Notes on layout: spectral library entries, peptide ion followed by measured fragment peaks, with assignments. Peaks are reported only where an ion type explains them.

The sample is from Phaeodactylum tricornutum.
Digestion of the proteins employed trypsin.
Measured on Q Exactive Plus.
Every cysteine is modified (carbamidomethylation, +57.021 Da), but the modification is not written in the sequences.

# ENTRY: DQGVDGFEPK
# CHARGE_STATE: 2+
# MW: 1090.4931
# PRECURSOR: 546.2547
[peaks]
84.045 [16] <E-H2O immonium>
84.081 [35] <K-NH3 immonium>
88.040 [34] <a1>
101.071 [10] <Q immonium>
101.107 [4] <K immonium>
102.055 [8] <E immonium>
120.081 [35] <F immonium>
129.102 [55] <y1-H2O>
130.086 [10] <y1-NH3>
147.112 [27] <y1>
216.097 [7] <a2>
226.082 [14] <b2-H2O>
226.154 [19] <y2-H2O>
227.066 [27] <b2-NH3>
244.092 [48] <b2>
244.165 [100] <y2>
272.123 [3] <internal GVD>
283.103 [4] <b3-H2O>
284.087 [13] <b3-NH3>
301.113 [30] <b3>
320.122 [8] <internal DGF>
334.139 [3] <internal GFE>
355.196 [21] <y3-H2O>
383.152 [3] <b4-NH3>
449.164 [3] <internal DGFE>
520.274 [3] <y4>
577.298 [23] <y5>
674.310 [3] <y6-H2O>
692.322 [29] <y6>
791.393 [5] <y7>
848.411 [33] <y8>
Est. probability: 99%

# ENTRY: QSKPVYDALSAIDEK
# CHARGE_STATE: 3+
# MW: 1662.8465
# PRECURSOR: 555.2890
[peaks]
129.102 [68] <y1-H2O>
130.086 [20] <y1-NH3>
131.081 [11] <internal SA-CO>
136.075 [100] <Y immonium>
141.065 [5] <internal SA-H2O>
147.112 [33] <y1>
157.133 [14] <internal AL-CO>
159.076 [21] <internal SA>
169.133 [17] <internal PV-CO>
173.128 [10] <internal LS-CO>
183.112 [8] <internal LS-H2O>
185.128 [9] <internal AL>
187.071 [7] <internal DA>
197.128 [16] <internal PV>
198.087 [8] <b2-H2O>
199.071 [5] <b2-NH3>
201.123 [15] <internal LS>
216.098 [5] <b2>
229.117 [10] <internal ID>
245.074 [11] <internal DE>
251.102 [5] <internal YD-CO>
254.149 [12] <internal ALS-H2O>
258.144 [39] <y2-H2O>
272.159 [10] <internal ALS>
276.154 [45] <y2>
279.096 [23] <internal YD>
300.154 [10] <internal DAL>
326.179 [6] <b3-H2O>
350.131 [6] <internal YDA>
358.160 [5] <internal IDE>
373.169 [6] <y3-H2O>
387.186 [16] <internal DALS>
391.180 [46] <y3>
400.699 [16] <b7-H2O^2+>
409.703 [4] <b7^2+>
436.218 [10] <b8-H2O^2+>
475.217 [14] <internal PVYD>
504.265 [30] <y4>
522.303 [7] <b5-H2O>
523.285 [26] <b5-NH3>
546.254 [11] <internal PVYDA>
575.301 [27] <y5>
644.320 [6] <y6-H2O>
662.331 [100] <y6>
686.351 [7] <b6-NH3>
775.414 [25] <y7>
800.388 [5] <b7-H2O>
801.374 [14] <b7-NH3>
818.401 [5] <b7>
846.451 [12] <y8>
871.427 [12] <b8-H2O>
872.414 [15] <b8-NH3>
889.434 [10] <b8>
961.482 [12] <y9>
Est. probability: 99%

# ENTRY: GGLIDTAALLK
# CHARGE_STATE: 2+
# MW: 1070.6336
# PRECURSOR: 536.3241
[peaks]
84.081 [6] <K-NH3 immonium>
86.097 [100] <L/I immonium>
87.056 [2] <a2>
88.040 [1] <D immonium>
115.051 [1] <b2>
129.102 [9] <y1-H2O>
130.086 [4] <y1-NH3>
147.112 [7] <y1>
185.128 [1] <internal AL>
199.180 [6] <internal LI-CO>
200.138 [3] <a3>
201.123 [2] <internal ID-CO>
227.175 [2] <internal LI>
228.134 [19] <b3>
229.118 [2] <internal ID>
244.128 [3] <internal TAA>
256.164 [2] <internal AAL>
260.197 [6] <y2>
270.108 [1] <internal DTA-H2O>
288.118 [3] <internal DTA>
357.211 [2] <y7-H2O^2+>
359.155 [9] <internal DTAA>
373.280 [3] <y3>
444.315 [2] <y4>
515.354 [3] <y5>
616.401 [6] <y6>
731.427 [19] <y7>
826.497 [1] <y8-H2O>
844.510 [9] <y8>
Est. probability: 99%